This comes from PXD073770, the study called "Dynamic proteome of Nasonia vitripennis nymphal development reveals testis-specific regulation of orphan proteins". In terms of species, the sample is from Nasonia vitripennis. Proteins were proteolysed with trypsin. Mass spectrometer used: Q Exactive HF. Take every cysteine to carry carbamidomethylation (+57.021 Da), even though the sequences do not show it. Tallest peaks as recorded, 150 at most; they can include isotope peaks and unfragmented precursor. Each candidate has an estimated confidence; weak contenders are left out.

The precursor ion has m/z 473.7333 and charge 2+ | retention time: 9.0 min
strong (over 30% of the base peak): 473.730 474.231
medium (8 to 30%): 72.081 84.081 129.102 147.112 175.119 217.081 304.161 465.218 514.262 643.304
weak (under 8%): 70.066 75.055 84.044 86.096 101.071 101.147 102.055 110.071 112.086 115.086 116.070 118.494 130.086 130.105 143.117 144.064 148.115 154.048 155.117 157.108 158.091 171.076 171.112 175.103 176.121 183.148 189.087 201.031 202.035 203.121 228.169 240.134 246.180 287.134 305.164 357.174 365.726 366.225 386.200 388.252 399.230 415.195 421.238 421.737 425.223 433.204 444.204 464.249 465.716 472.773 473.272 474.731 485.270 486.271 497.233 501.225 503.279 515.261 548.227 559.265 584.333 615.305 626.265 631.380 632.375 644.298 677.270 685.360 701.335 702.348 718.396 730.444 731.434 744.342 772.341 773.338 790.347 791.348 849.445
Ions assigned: y1 +R at 175.119 | y2 +E at 304.161 | y3 +E at 433.204 | y4 +D at 548.227 | y5 +E at 677.270 | y6 +L at 790.347 | b3 +RLE at 399.230 | b4 +D at 514.262 | b5 +E at 643.304 | b6 +E at 772.341 | y1-H2O at 157.108 | y1-NH3 at 158.091 | y2-NH3 at 287.134 | y3-H2O at 415.195 | b4-NH3 at 497.233 | b5-NH3 at 626.265 | a5 at 615.305 | parent-NH3^2+ at 465.218 | parent^2+ at 473.730 | E-H2O immonium at 84.044 | L/I immonium at 86.096 | E immonium at 102.055 | R-NH3 immonium at 112.086 | y1 M+1 at 176.121 | y2 M+1 at 305.164 | parent-NH3^2+ M+1 at 465.716 | parent^2+ M+1 at 474.231 | parent^2+ M+2 at 474.731 | b4 M+1 at 515.261 | b6 M+1 at 773.338 | y6 M+1 at 791.348
Rank 1: RLEDEER (0.99)
Mods: none; Molecular formula: C37H63N13O16; Calculated monoisotopic mass: 945.4516 Da; Cleavages seen: 6 of 6; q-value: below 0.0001; From protein: Paramyosin (100114679, A0A7M7H8N9); Location: 246-252; Organism: Nasonia vitripennis; Precursor neutral mass: 945.452 Da; Order taken from the database: none